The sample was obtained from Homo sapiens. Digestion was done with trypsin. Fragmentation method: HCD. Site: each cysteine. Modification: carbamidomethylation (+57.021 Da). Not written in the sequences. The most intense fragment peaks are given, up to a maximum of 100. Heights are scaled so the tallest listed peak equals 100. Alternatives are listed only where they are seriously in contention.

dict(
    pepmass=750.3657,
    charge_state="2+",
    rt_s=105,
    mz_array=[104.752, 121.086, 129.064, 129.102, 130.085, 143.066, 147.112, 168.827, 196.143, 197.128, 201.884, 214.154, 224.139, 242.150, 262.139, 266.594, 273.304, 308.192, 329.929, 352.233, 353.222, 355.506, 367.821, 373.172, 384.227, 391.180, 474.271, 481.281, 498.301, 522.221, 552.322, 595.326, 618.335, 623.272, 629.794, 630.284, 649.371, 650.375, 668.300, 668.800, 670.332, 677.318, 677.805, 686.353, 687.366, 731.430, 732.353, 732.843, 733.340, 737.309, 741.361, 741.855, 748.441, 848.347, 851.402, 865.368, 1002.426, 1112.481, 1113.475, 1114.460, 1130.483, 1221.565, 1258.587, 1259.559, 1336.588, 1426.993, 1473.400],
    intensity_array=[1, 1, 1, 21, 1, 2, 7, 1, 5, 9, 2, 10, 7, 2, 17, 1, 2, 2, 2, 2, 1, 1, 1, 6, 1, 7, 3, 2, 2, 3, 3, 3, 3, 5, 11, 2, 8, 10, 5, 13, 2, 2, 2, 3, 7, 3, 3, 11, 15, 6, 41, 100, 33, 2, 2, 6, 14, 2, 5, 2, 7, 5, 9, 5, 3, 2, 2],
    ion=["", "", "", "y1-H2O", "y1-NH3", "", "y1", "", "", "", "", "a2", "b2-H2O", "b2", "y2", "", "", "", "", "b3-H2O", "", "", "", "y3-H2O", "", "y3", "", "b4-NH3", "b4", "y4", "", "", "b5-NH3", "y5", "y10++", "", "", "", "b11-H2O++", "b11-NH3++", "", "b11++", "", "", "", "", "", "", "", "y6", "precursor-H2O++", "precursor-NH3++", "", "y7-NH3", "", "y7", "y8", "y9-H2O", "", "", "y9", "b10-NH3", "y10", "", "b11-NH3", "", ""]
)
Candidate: QLKQHQNTMEDK - 0.99
Mods: none | Theoretical neutral mass: 1498.7198 Da | Precursor neutral mass: 1498.717 Da | Order not shown by the fragments: Q1-L2